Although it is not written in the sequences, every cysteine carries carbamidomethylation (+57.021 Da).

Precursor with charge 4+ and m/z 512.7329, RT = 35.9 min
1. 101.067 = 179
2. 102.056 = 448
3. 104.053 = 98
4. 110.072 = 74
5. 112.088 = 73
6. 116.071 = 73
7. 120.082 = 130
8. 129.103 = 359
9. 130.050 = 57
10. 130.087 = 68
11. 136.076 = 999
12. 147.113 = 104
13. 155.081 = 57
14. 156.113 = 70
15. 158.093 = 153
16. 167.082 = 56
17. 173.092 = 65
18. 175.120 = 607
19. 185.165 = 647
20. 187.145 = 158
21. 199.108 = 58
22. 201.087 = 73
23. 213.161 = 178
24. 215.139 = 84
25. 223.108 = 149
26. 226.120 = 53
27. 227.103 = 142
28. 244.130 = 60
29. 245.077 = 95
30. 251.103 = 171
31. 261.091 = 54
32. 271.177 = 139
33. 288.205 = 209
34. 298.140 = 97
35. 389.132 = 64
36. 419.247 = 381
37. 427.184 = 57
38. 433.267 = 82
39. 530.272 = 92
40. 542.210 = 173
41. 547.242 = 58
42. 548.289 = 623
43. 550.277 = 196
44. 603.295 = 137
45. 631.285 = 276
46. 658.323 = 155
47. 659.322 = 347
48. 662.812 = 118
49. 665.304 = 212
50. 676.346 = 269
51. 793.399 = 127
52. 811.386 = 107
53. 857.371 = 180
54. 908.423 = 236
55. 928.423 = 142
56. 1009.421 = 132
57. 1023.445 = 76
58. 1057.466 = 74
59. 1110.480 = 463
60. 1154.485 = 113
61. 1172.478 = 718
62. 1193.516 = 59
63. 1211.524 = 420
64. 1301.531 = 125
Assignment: YSKDHPEAEDEAQEMLR (very strong)
Calculated mass: 2046.8953 Da
Share of listed intensity explained: 61%
Bonds covered: 12 of 16
Order not shown by the fragments: Y1-S2, K3-H5, P6-E7
Peak assignments:
1. 101.067 = 179 = n/a
2. 102.056 = 448 = imm(E)
3. 104.053 = 98 = imm(M)
4. 110.072 = 74 = imm(H)
5. 112.088 = 73 = imm(R-NH3)
6. 116.071 = 73 = n/a
7. 120.082 = 130 = n/a
8. 129.103 = 359 = n/a
9. 130.050 = 57 = n/a
10. 130.087 = 68 = n/a
11. 136.076 = 999 = imm(Y)
12. 147.113 = 104 = n/a
13. 155.081 = 57 = n/a
14. 156.113 = 70 = n/a
15. 158.093 = 153 = y1-NH3
16. 167.082 = 56 = n/a
17. 173.092 = 65 = internal EA-CO
18. 175.120 = 607 = y1
19. 185.165 = 647 = n/a
20. 187.145 = 158 = n/a
21. 199.108 = 58 = internal PE-CO
22. 201.087 = 73 = internal EA
23. 213.161 = 178 = n/a
24. 215.139 = 84 = n/a
25. 223.108 = 149 = a2
26. 226.120 = 53 = n/a
27. 227.103 = 142 = internal PE
28. 244.130 = 60 = internal KD
29. 245.077 = 95 = internal ED
30. 251.103 = 171 = b2
31. 261.091 = 54 = internal EM
32. 271.177 = 139 = y2-NH3
33. 288.205 = 209 = y2
34. 298.140 = 97 = internal PEA
35. 389.132 = 64 = n/a
36. 419.247 = 381 = y3
37. 427.184 = 57 = internal PEAE
38. 433.267 = 82 = n/a
39. 530.272 = 92 = y4-H2O
40. 542.210 = 173 = internal PEAED
41. 547.242 = 58 = n/a
42. 548.289 = 623 = y4
43. 550.277 = 196 = n/a
44. 603.295 = 137 = a5
45. 631.285 = 276 = b5
46. 658.323 = 155 = n/a
47. 659.322 = 347 = y5-NH3
48. 662.812 = 118 = n/a
49. 665.304 = 212 = n/a
50. 676.346 = 269 = y5
51. 793.399 = 127 = n/a
52. 811.386 = 107 = n/a
53. 857.371 = 180 = b7
54. 908.423 = 236 = n/a
55. 928.423 = 142 = b8
56. 1009.421 = 132 = n/a
57. 1023.445 = 76 = n/a
58. 1057.466 = 74 = b9
59. 1110.480 = 463 = n/a
60. 1154.485 = 113 = b10-H2O
61. 1172.478 = 718 = b10
62. 1193.516 = 59 = n/a
63. 1211.524 = 420 = n/a
64. 1301.531 = 125 = b11

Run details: The sample: organism: Treponema sp. T19; material: cell pellet. Protease: trypsin. Which instrument? Q Exactive.